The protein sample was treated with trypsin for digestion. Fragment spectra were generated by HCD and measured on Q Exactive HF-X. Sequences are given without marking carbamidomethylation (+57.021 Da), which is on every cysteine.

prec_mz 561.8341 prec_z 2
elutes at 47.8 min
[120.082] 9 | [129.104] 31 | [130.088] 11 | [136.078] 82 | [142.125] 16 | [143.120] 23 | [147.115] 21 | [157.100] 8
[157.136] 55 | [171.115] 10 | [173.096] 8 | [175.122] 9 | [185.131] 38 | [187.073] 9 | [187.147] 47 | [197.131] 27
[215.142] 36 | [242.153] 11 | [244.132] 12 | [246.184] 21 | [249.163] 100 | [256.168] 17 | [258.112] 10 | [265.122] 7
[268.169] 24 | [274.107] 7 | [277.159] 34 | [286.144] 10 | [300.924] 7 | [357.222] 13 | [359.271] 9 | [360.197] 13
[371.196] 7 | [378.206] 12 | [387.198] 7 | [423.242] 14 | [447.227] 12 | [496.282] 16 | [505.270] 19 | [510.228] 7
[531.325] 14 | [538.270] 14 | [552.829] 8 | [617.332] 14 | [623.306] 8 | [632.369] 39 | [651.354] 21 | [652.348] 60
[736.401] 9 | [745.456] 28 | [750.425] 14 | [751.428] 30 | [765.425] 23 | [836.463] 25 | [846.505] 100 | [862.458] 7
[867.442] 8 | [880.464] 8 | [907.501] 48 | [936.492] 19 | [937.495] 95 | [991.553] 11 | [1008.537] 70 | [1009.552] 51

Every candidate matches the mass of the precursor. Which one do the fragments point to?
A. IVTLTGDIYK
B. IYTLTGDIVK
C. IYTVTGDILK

The answer is B. b and y ions matched: 2 for A, 8 for B and 6 for C.

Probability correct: 0.99
Peak identities: 129.104 y1-H2O; 130.088 y1-NH3; 136.078 Imm-Y; 147.115 y1; 246.184 y2; 249.163 a2; 274.107 int(TGD); 277.159 b2; 286.144 int(GDI); 359.271 y3; 360.197 b3-H2O; 378.206 b3; 496.282 y9-H2O²⁺; 531.325 y5; 552.829 prec-H2O²⁺; 632.369 y6; 745.456 y7; 846.505 y8; 991.553 y9-H2O
Probable second peptide in the scan: IAGEVLDTFR (2+), giving 175.122 y1; 185.131 b2; 242.153 b3; 371.196 b4; 423.242 y3; 538.270 y4; 651.354 y5; 750.425 y6; 936.492 y8